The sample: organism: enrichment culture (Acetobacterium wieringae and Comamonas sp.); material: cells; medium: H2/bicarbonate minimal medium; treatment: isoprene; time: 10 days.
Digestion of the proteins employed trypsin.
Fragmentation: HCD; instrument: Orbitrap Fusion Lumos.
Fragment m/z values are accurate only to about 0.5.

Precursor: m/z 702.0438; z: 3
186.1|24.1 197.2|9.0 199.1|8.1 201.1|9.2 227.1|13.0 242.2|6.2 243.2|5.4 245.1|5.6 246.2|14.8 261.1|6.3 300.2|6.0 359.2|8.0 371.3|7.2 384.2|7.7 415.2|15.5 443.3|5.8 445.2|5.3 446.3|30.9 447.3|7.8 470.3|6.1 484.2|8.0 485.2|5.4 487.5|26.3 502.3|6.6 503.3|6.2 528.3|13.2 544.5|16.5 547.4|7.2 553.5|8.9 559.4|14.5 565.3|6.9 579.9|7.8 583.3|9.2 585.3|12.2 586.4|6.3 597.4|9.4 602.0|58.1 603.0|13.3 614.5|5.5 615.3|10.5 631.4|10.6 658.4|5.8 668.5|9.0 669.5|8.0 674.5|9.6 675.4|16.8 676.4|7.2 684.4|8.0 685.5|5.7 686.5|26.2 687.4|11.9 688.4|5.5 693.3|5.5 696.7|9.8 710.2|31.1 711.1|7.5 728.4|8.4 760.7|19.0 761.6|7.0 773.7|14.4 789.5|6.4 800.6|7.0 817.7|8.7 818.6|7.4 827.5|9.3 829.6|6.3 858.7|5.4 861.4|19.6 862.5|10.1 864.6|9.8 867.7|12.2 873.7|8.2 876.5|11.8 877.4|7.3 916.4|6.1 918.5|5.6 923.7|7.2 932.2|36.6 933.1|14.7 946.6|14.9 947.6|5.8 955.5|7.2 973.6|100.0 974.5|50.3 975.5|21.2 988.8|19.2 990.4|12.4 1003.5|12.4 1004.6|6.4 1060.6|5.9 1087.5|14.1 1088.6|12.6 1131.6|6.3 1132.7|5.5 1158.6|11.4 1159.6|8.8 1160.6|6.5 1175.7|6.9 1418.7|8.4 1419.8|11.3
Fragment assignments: [(246.2, "y2 +VK"), (359.2, "y3 +L"), (446.3, "y4 +S"), (559.4, "y5 +I"), (674.5, "y6 +D"), (789.5, "y7 +D"), (876.5, "y8 +S"), (973.6, "y9 +P"), (487.5, "y9(2+)"), (1158.6, "y11 +GK"), (579.9, "y11(2+)"), (1418.7, "y13 +PY"), (710.2, "y13(2+)"), (760.7, "y14(2+) +T"), (867.7, "y16(2+) +VD"), (932.2, "y17(2+) +E"), (988.8, "y18(2+) +I"), (242.2, "b2 +KI"), (371.3, "b3 +E"), (186.1, "b3(2+)"), (470.3, "b4 +V"), (585.3, "b5 +D"), (686.5, "b6 +T"), (946.6, "b8 +PY"), (1003.5, "b9 +G"), (502.3, "b9(2+)"), (1131.6, "b10 +K"), (615.3, "b11(2+) +P"), (773.7, "b14(2+) +SDD"), (873.7, "b16(2+) +IS"), (955.5, "y9-18"), (668.5, "b6-18"), (864.6, "b16-18(2+)"), (918.5, "a8"), (447.3, "y4+i"), (586.4, "b5+i"), (687.4, "b6+i"), (877.4, "y8+i"), (947.6, "b8+i"), (974.5, "y9+i"), (1004.6, "b9+i"), (1132.7, "b10+i"), (1159.6, "y11+i")]
Leading candidate: KIEVDTPYGKPSDDISLVK (prob. 99%)
PTMs: none; Molecular formula: C94H154N22O32; Calculated mass: 2103.1100 Da; Mass error: -0.2 ppm; Explained intensity: 54%; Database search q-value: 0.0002; Residues whose order the peaks leave open: P7-Y8, V18-K19